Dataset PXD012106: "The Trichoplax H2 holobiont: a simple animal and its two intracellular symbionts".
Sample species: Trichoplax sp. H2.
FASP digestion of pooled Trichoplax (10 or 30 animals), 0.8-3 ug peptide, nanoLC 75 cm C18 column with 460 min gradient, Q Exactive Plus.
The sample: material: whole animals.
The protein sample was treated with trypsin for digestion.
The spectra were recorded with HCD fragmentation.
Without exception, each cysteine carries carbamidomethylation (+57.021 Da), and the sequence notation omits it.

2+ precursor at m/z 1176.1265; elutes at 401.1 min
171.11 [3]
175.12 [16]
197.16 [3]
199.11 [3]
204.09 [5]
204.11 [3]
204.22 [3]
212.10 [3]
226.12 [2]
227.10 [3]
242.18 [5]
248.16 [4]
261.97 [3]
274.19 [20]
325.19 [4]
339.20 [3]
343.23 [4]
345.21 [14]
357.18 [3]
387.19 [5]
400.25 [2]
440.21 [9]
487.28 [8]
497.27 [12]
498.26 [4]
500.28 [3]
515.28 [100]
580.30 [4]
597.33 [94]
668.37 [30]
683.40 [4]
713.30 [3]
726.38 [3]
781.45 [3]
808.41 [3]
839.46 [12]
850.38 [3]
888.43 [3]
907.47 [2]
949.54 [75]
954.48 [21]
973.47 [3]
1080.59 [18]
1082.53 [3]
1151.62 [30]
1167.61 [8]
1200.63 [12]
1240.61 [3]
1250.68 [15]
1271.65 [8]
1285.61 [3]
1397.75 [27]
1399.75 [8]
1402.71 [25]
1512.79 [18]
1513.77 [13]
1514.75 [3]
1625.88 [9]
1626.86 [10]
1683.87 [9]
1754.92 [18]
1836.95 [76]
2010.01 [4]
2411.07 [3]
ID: KLTGDPNLDFVAMPALAPPEVR (99%)
Modified residues: none | Calculated monoisotopic mass: 2350.2355 Da | Mass error: +1.3 ppm | Explained intensity: 86% | Bonds covered: 17 of 21 | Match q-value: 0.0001 | Stretches of unproven order: K1-L2, P6-N7, P14-A15, P19-E20
Identified fragments: 171.11 [int(VA)] | 175.12 [y1] | 199.11 [int(PE-CO)] | 212.10 [int(PN)] | 227.10 [int(PE)] | 242.18 [b2] | 274.19 [y2] | 325.19 [int(PNL)] | 343.23 [b3] | 387.19 [int(LTGD)] | 400.25 [b4] | 440.21 [int(DPNL)] | 487.28 [a5] | 497.27 [b5-H2O] | 500.28 [y4] | 515.28 [b5] | 580.30 [y5-NH3] | 597.33 [y5] | 668.37 [y6] | 726.38 [b7] | 781.45 [y7] | 839.46 [b8] | 949.54 [y9] | 954.48 [b9] | 1080.59 [y10] | 1151.62 [y11] | 1167.61 [precursor-NH3^2] | 1200.63 [b11] | 1250.68 [y12] | 1271.65 [b12] | 1397.75 [y13] | 1402.71 [b13] | 1512.79 [y14] | 1625.88 [y15] | 1683.87 [b16] | 1754.92 [b17] | 1836.95 [y17]